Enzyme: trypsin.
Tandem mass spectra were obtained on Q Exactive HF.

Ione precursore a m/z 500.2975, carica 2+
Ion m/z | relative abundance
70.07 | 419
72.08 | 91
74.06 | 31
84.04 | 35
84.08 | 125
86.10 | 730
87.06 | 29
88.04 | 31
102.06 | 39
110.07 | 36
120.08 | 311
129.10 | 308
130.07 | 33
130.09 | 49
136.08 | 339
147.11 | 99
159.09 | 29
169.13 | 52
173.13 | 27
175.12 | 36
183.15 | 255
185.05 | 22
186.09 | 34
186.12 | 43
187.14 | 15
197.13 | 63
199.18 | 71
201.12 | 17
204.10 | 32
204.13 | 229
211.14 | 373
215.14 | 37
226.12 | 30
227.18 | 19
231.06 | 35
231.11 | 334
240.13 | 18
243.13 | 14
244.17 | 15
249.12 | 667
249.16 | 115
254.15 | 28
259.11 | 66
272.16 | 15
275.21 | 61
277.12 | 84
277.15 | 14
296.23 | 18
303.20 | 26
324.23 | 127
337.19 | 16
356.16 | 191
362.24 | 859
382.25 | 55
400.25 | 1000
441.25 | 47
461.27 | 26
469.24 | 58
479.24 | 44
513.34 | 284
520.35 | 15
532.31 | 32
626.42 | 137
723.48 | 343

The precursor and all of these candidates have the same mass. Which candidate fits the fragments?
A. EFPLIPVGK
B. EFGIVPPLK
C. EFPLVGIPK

Candidate A.

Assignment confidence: secure, 99%
Assigned peaks: y4 = 400.25; y7^2 = 362.24; imm(L/I) = 86.10; a2 = 249.12; imm(P) = 70.07; int. PL = 211.14; y7 = 723.48; imm(F) = 120.08; y1-H2O = 129.10; y5 = 513.34; int. PL-CO = 183.15; y2 = 204.13; b3-H2O = 356.16; y6 = 626.42; int. PLI = 324.23; imm(K-NH3) = 84.08; y1 = 147.11; imm(V) = 72.08; b2 = 277.12; int. LI-CO = 199.18; b2-H2O = 259.11; int. PV = 197.13; b4-H2O = 469.24; y4-H2O = 382.25; int. PV-CO = 169.13; y1-NH3 = 130.09; y2-H2O = 186.12; a1 = 102.06; imm(E-H2O) = 84.04; int. PVG = 254.15; y3 = 303.20; int. LI = 227.18; int. PLIPV = 520.35